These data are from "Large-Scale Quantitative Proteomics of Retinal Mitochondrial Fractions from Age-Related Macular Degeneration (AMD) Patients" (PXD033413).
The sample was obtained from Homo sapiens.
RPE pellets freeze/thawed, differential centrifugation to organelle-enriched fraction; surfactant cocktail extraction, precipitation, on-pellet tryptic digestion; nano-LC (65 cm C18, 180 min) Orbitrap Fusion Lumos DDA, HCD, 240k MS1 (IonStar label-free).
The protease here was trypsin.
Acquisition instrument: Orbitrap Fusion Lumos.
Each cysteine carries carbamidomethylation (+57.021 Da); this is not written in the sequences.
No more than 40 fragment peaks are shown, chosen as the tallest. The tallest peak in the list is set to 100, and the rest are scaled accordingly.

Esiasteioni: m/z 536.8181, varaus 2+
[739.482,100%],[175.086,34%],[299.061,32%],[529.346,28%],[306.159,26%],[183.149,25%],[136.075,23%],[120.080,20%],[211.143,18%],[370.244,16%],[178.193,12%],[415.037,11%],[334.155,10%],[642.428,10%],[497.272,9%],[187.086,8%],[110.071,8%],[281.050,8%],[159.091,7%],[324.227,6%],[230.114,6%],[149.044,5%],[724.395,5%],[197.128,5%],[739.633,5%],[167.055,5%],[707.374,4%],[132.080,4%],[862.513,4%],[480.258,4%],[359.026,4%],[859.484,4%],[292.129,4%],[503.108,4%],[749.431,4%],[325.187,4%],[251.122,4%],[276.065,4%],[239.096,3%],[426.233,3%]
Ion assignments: 529.346 y4 | 642.428 y5 +I | 739.482 y6 +P | 370.244 y6²⁺ | 334.155 b2 +FW | 306.159 a2 | 183.149 int(PI-CO) | 211.143 int(PI) | 324.227 int(PII) | 120.080 imm F | 159.091 imm W
Proposed peptides:
1. FWPIIQIR (prob. 90%)
Formula: C54H81N13O10
Calculated monoisotopic mass: 1071.6229 Da
Bond coverage: 3 of 7
Measured neutral mass: 1071.622 Da
Stretches of unproven order: F1-W2, I5-R8